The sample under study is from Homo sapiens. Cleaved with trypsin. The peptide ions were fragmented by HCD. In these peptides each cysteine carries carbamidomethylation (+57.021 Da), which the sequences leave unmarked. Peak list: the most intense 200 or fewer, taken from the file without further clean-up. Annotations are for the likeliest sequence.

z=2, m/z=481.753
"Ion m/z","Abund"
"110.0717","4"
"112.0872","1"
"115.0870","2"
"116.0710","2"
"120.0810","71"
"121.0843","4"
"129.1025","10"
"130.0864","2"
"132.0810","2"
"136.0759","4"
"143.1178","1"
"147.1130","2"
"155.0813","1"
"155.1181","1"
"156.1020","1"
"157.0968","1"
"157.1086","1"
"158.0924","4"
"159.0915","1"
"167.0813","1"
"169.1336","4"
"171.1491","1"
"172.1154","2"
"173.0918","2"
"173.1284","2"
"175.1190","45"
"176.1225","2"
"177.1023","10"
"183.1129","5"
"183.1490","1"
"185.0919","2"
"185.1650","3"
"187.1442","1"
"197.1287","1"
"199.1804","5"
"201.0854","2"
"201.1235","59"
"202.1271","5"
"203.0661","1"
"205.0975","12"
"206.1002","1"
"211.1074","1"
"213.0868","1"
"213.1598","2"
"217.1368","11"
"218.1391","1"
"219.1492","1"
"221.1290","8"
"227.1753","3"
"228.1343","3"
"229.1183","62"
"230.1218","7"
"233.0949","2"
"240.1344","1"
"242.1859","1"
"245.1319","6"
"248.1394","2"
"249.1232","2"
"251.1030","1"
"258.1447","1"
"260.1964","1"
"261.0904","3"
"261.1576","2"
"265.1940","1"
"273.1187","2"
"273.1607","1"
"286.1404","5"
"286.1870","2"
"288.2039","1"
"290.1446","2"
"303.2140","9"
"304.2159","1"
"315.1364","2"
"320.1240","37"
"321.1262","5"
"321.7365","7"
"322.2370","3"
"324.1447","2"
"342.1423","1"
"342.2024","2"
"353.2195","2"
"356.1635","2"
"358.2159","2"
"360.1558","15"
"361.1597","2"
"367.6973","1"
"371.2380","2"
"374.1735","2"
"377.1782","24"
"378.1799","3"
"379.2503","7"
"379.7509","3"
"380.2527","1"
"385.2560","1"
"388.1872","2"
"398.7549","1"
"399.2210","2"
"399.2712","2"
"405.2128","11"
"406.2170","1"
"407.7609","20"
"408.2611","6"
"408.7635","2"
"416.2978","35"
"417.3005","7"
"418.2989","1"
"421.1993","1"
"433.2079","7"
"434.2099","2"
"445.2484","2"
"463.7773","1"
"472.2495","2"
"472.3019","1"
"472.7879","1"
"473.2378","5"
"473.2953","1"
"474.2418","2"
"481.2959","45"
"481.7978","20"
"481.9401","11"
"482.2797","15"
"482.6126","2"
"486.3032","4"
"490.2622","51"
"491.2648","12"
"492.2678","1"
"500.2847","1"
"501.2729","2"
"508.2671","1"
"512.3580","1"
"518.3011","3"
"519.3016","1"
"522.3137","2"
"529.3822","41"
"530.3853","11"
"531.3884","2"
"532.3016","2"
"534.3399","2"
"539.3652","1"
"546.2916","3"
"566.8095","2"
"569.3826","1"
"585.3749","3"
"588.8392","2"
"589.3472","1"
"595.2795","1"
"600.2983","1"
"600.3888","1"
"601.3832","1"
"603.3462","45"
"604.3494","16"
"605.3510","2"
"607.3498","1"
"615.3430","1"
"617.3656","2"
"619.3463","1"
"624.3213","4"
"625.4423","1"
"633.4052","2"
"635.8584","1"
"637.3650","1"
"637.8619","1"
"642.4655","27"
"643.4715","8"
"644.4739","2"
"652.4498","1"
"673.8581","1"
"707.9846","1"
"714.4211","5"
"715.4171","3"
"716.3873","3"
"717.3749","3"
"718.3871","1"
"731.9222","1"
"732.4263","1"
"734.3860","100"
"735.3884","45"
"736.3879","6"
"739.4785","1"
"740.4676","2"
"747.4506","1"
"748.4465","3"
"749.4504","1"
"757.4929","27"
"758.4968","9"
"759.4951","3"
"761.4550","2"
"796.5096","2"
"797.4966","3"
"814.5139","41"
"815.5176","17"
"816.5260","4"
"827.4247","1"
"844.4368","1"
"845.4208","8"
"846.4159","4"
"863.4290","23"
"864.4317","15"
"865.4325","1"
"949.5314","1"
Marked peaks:
- y1 +R, 175.1190
- y2 +D, 290.1446
- y3 +S, 377.1782
- y4 +L, 490.2622
- y5 +L, 603.3462
- y6 +M, 734.3860
- y6^2, 367.6973
- y7 +Q(+0.98), 863.4290
- b2 +VQ(+0.98), 229.1183
- b3 +M, 360.1558
- b4 +L, 473.2378
- y1-H2O, 157.1086
- y1-NH3, 158.0924
- y2-NH3, 273.1187
- y4-H2O, 472.2495
- y7-H2O, 845.4208
- b2-H2O, 211.1074
- a2, 201.1235
- a4, 445.2484
- internal LL-CO, 199.1804
- internal SD, 203.0661
- internal ML-CO, 217.1368
- internal LL, 227.1753
- internal Q(+0.98)M-CO, 233.0949
- internal ML, 245.1319
- internal Q(+0.98)M, 261.0904
- internal MLL, 358.2159
- internal Q(+0.98)ML, 374.1735
- immonium R-NH3, 112.0872
- y1 iso1, 176.1225
- a2 iso1, 202.1271
- internal ML-CO iso1, 218.1391
- b2 iso1, 230.1218
- b3 iso1, 361.1597
- y3 iso1, 378.1799
- b4 iso1, 474.2418
- y4 iso1, 491.2648
- y4 iso2, 492.2678
- y5 iso1, 604.3494
- y5 iso2, 605.3510
- y6 iso1, 735.3884
- y6 iso2, 736.3879
- y7 iso1, 864.4317
- y7 iso2, 865.4325
Matches:
  VQ(+0.98)MLLSDR [firm]
Modified residues: deamidation on Q2
Formula: C40H71N11O14S
Theoretical neutral mass: 961.4903 Da
Bond coverage: 7 of 7
Source protein: Pre-mRNA-processing-splicing factor 8 (PRPF8, Q6P2Q9)
Location: 2259-2266
Order not fixed by the main ion series: none